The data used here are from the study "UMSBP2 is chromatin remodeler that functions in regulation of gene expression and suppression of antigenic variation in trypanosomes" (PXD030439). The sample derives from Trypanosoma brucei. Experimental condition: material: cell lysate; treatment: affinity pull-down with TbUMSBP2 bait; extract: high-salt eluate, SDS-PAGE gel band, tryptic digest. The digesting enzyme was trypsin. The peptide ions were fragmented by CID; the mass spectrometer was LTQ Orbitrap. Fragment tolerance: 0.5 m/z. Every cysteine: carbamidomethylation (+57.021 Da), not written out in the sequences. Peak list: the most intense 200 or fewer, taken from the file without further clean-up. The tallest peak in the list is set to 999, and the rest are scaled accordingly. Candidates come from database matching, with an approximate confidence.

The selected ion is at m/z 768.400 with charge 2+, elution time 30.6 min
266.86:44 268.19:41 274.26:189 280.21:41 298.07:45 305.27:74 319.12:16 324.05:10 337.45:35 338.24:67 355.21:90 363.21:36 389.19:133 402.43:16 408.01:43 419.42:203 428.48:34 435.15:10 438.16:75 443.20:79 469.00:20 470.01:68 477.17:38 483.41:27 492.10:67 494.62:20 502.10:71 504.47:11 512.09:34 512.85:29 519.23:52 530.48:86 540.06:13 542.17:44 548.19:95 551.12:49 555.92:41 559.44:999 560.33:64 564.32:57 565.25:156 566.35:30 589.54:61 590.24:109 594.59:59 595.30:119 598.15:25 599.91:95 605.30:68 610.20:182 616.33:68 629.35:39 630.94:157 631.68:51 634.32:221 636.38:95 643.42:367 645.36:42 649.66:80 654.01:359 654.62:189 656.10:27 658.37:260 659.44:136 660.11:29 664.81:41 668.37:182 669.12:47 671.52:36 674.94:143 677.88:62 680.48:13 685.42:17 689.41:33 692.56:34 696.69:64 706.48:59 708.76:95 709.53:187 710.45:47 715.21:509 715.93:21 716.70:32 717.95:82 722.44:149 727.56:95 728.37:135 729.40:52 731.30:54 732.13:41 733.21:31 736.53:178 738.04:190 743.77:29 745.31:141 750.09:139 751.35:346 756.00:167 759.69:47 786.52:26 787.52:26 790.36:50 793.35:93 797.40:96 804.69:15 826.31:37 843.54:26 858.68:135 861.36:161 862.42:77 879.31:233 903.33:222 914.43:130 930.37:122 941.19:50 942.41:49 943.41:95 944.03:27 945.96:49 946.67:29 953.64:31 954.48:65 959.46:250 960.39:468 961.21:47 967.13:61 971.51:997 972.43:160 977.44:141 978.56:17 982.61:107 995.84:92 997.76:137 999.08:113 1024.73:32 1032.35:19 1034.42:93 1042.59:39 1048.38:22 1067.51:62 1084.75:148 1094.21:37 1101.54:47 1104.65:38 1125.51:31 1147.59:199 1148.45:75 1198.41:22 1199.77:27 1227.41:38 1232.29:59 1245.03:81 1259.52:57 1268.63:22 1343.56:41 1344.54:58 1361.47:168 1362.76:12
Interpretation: SYSNIGQQVGLDVR (very strong)
Molecular formula: C65H106N20O23 | Calculated mass: 1534.7740 Da | Share of listed intensity explained: 37% | Backbone bonds with an ion: 11 of 13 | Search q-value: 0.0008 | Taxon: Trypanosoma brucei | Order taken from the database: S1-Y2, V13-R14
Identified fragments: 274.26: y2, 389.19: y3, 559.44: y5, 658.37: y6, 786.52: y7, 914.43: y8, 971.51: y9, 1084.75: y10, 599.91: y11 2+, 643.42: y12 2+, 338.24: b3, 565.25: b5, 977.44: b9, 1034.42: b10, 1147.59: b11, 954.48: y9-NH3, 1268.63: y12-NH3, 435.15: b4-NH3, 548.19: b5-NH3, 605.30: b6-NH3, 861.36: b8-NH3, 959.46: b9-H2O, 960.39: b9-NH3, 1343.56: b13-H2O, 560.33: y5 isotope, 566.35: b5 isotope, 659.44: y6 isotope, 862.42: b8-NH3 isotope, 961.21: b9-NH3 isotope, 972.43: y9 isotope, 978.56: b9 isotope, 1148.45: b11 isotope